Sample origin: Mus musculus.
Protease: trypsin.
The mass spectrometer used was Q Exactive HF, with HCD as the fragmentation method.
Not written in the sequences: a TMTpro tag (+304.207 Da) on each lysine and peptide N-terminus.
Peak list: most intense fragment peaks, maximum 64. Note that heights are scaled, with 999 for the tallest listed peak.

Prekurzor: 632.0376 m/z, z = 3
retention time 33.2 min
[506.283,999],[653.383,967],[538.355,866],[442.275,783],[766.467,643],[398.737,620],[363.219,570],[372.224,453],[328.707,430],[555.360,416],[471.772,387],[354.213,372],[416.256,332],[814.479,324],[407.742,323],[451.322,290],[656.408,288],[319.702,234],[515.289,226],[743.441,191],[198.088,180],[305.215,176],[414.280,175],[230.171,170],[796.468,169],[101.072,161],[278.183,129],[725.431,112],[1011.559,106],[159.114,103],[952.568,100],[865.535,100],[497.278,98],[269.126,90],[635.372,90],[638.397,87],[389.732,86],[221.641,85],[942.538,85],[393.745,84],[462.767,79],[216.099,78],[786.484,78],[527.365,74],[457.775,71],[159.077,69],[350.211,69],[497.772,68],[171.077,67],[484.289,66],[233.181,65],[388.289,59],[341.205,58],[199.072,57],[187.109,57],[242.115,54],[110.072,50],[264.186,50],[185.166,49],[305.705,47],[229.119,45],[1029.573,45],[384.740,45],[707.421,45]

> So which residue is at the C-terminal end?
It is lysine (K).

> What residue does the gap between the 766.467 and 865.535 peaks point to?
Taking the difference yields 99.068, in agreement with valine (V), residue mass 99.068.

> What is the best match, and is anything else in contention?
HLTSAQSVLDSK 99%

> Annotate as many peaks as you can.
101.072  imm(Q)
110.072  imm(H)
159.077  int SA
159.114  int SV-CO
187.109  int SV
198.088  int QS-H2O
216.099  int QS
221.641  b1(2+)
229.119  int LD
278.183  b2(2+)
305.215  intact tag
319.702  b3-H2O(2+)
328.707  b3(2+)
363.219  b4-H2O(2+)
372.224  b4(2+)
398.737  b5-H2O(2+)
407.742  b5(2+)
414.280  a1
442.275  b1
451.322  y1
462.767  b6-H2O(2+)
471.772  b6(2+)
506.283  b7-H2O(2+)
515.289  b7(2+)
527.365  a2
538.355  y2
555.360  b2
635.372  y3-H2O
638.397  b3-H2O
653.383  y3
656.408  b3
725.431  b4-H2O
743.441  b4
766.467  y4
786.484  a5
796.468  b5-H2O
814.479  b5
865.535  y5
942.538  b6
952.568  y6
1011.559  b7-H2O
1029.573  b7

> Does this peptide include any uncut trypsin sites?
No missed cleavages.

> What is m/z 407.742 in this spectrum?
The ion b5(2+) accounts for m/z 407.742: the first 5 residues (HLTSA), charge 2+.

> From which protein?
3-beta-hydroxysteroid-Delta(8),Delta(7)-isomerase (Ebp, P70245), residues 210 to 221.